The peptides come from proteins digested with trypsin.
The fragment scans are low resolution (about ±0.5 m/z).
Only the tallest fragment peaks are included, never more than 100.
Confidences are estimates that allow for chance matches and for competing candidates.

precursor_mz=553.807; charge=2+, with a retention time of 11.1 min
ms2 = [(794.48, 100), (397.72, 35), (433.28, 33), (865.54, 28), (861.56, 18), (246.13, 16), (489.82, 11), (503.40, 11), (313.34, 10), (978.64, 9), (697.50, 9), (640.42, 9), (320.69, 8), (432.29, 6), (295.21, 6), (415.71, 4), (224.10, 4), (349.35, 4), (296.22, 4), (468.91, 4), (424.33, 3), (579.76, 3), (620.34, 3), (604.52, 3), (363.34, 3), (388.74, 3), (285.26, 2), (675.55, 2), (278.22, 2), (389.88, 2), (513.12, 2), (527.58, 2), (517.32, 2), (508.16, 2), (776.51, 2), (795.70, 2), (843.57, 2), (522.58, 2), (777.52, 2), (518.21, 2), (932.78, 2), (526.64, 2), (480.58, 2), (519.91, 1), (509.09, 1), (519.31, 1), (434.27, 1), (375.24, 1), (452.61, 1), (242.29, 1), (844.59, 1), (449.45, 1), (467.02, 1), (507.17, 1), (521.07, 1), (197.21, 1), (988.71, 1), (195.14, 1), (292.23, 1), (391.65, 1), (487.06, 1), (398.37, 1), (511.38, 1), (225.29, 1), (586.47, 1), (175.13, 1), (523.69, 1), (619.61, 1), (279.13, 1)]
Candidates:
#1 KLAPGHAGEAR - high, 99%
Modifications: none
Formula: C47H79N17O14
Theoretical neutral mass: 1105.5992 Da
Matched intensity: 79%
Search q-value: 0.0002
Order taken from the database: G8-E9, A10-R11
Interpreted peaks: 246.13 y2, 285.26 a3, 295.21 b3-H2O, 313.34 b3, 320.69 y6^2+, 349.35 y7^2+, 397.72 y8^2+, 424.33 y9-H2O^2+, 432.29 y4, 433.28 y9^2+, 489.82 y10^2+, 503.40 y5, 604.52 b6, 640.42 y6, 675.55 b7, 697.50 y7, 794.48 y8, 861.56 b9, 865.54 y9, 978.64 y10